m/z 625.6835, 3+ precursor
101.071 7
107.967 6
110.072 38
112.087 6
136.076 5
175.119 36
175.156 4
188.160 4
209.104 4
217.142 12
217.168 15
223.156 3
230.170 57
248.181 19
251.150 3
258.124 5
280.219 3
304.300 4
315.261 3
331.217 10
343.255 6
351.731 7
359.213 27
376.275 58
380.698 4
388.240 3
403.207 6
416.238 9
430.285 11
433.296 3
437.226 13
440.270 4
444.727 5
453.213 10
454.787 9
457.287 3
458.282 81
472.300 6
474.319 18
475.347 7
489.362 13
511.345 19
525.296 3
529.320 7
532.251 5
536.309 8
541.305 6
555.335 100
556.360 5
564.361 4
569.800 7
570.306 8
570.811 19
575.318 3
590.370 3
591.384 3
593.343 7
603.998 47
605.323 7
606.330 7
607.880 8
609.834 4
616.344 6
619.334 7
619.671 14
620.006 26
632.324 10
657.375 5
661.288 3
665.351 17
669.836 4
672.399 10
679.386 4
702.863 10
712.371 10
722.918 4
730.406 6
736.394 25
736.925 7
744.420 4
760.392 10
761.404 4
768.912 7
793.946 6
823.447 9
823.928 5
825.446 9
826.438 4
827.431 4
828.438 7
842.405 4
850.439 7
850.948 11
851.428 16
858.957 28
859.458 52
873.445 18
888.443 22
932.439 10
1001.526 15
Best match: [TMT6plex]-GEIQSLK[TMT6plex]EENNR
Probability correct: 0.99
PTMs: a TMT 6/10/11-plex tag on the N-terminus and a TMT 6/10/11-plex tag on K7 | Formula: C73[13C]8H137N21[15N]2O27 | Error: +1.2 ppm | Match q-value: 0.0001 | Protein match: Unconventional myosin-Va (Myo5a, Q9QYF3) | Measured neutral mass: 1874.029 Da | Residues the ladder does not order: G1-E2, L6-K7
Peak labels: 175.119 = y1, 403.207 = y3, 532.251 = y4, 661.288 = y5, 609.834 = y8(2+), 730.406 = y10(2+), 416.238 = b2, 529.320 = b3, 657.375 = b4, 744.420 = b5, 607.880 = b7(2+), 672.399 = b8(2+), 736.925 = b9(2+), 793.946 = b10(2+), 850.948 = b11(2+), 1001.526 = y6-NH3, 665.351 = y9-NH3(2+), 388.240 = a2, 619.671 = precursor-H2O(3+), 620.006 = precursor-NH3(3+), 101.071 = imm. Q, 112.087 = imm. R-NH3, 230.170 = tag ion

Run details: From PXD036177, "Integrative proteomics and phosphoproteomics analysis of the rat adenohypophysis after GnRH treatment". Sample source (organism): Rattus norvegicus. The sample: material: adenohypophysis; multiplexed conditions: negative control and GnRH (gonadorelin) treated. Protein digestion was performed with trypsin. Fragmentation was carried out by HCD, with Q Exactive HF as the instrument.